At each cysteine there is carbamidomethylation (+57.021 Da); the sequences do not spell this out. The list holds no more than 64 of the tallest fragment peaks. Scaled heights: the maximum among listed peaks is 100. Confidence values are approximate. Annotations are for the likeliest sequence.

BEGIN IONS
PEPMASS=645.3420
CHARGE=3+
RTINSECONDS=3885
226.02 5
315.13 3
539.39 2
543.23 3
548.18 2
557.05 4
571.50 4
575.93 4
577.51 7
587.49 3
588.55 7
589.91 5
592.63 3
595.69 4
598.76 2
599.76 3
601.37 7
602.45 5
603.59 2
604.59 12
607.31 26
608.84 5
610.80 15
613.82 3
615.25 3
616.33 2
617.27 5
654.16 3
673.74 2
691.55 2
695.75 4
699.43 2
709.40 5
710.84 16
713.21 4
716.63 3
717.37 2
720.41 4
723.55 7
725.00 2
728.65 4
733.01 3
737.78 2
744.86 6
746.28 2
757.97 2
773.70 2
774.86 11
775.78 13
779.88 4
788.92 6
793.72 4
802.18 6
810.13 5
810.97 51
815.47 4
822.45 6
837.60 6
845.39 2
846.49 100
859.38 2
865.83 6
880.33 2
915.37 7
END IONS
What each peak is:
  315.13 b3
  604.59 b11-H2O++ or b16-H2O+++
  607.31 y16+++
  610.80 b16+++
  709.40 y6
  710.84 y12++
  774.86 y13++
  822.45 y7
First choice: DKAAELTRQVITRCSVS
Confidence: 0.99
Runners-up: none in contention
Modifications: only the fixed ones
Chemical formula: C79H140N26O28S
Mass error: -0.5 ppm
Share of listed intensity explained: 20%
Bonds covered: 7 of 16
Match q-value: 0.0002
Protein: 3-hydroxy-3-methylglutaryl-coenzyme A reductase (hmg1, Q10283)
Protein positions: 280-296
Residues whose order the peaks leave open: K2-A3, L6-V10, T12-V16

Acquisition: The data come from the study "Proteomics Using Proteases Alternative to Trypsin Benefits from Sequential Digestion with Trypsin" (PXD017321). The material is from Schizosaccharomyces pombe OY26. Sample details: strain: oy26; material: whole cell lysate; extract: in-gel digest with AspN. Protease: Asp-N. The mass spectrometer used was LTQ Orbitrap Elite, with CID as the fragmentation method. MS2 resolution: low (0.5 m/z tolerance).